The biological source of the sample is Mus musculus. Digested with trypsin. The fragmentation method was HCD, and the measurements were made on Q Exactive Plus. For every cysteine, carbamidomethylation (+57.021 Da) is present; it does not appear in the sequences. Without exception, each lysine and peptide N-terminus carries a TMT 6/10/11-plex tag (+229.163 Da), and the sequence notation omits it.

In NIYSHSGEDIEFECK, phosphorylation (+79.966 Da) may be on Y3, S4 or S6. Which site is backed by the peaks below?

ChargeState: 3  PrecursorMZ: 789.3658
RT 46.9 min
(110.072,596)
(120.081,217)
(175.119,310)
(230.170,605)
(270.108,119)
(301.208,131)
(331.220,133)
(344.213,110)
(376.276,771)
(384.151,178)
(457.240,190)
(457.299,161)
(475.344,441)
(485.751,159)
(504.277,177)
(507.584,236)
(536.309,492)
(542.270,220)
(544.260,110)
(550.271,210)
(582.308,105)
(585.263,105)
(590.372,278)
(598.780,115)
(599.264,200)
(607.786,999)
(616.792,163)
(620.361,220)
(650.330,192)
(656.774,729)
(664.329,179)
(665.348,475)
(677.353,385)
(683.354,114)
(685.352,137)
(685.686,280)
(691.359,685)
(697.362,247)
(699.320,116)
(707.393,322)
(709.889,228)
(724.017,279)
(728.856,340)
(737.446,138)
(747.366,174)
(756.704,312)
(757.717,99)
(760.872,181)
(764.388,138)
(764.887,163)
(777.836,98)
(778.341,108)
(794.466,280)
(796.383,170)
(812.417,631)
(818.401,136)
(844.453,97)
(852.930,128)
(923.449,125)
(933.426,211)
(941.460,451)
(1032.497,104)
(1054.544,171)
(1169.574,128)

A modification at S6 accounts for b4 at 707.393 and b5 at 844.453, whereas one at S4 does not. The ion evidence from b3 at 620.361, b4 at 707.393 and b5 at 844.453 matches a modified S6 and not a modification on Y3. The answer is S6, corresponding to NIYSHS[Phospho]GEDIEFECK.

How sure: 98%
Ions assigned: [(110.072, "imm. H"), (120.081, "imm. F"), (230.170, "whole tag"), (344.213, "b1"), (376.276, "y1"), (457.240, "b6-98(2+)"), (457.299, "b2"), (485.751, "b7-98(2+)"), (536.309, "y2"), (550.271, "b8-98(2+)"), (599.264, "b8(2+)"), (607.786, "b9-98(2+)"), (620.361, "b3"), (656.774, "b9(2+)"), (664.329, "b10-98(2+)"), (665.348, "y3"), (707.393, "b4"), (728.856, "b11-98(2+)"), (756.704, "precursor-98(3+)"), (777.836, "b11(2+)"), (778.341, "b11(2+) iso1"), (812.417, "y4"), (844.453, "b5"), (923.449, "y5-18"), (941.460, "y5"), (1054.544, "y6"), (1169.574, "y7")]